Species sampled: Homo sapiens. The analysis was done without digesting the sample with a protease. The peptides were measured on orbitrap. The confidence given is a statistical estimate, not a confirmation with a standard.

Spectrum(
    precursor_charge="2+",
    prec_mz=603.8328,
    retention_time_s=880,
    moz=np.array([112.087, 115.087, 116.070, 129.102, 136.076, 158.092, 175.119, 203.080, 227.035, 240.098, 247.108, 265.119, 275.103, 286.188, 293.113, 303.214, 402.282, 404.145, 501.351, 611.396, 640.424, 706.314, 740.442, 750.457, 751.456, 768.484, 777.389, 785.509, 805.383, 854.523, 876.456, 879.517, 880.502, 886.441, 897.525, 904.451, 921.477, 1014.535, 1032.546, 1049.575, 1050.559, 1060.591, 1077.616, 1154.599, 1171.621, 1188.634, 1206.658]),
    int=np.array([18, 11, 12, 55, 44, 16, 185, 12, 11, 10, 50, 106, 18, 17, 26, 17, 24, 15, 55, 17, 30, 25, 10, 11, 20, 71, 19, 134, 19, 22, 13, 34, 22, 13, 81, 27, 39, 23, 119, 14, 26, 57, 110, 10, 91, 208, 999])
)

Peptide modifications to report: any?
None to report.

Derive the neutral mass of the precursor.
1205.651 Da, where the mass equals 2 times (m/z − 1.00728).

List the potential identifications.
1. EYEQRVVKR | confident, 99%

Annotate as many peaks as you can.
112.09 imm. R-NH3
136.08 imm. Y
158.09 y(1)-NH3
175.12 y(1)
265.12 a(2)
275.10 b(2)-H2O
286.19 y(2)-NH3
293.11 b(2)
303.21 y(2)
402.28 y(3)
404.15 b(3)-H2O
501.35 y(4)
640.42 y(5)-NH3
706.31 b(5)
768.48 y(6)-NH3
777.39 a(6)
785.51 y(6)
805.38 b(6)
876.46 a(7)
886.44 b(7)-H2O
897.53 y(7)-NH3
904.45 b(7)
1014.54 b(8)-H2O
1032.55 b(8)
1060.59 y(8)-NH3
1077.62 y(8)
1206.66 p

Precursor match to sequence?
The calculated m/z equals 603.8331; accordingly, the error equals -0.5 ppm.

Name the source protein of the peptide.
Microtubule-actin cross-linking factor 1, isoforms 1/2/3/4/5 (MACF1, Q9UPN3), residues 1062 to 1070.

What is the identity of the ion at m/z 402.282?
Ion y(3) is the peak at m/z 402.282: the last 3 residues (VKR), charge 1+.

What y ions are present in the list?
y1, y2, y3, y4, y6 and y8.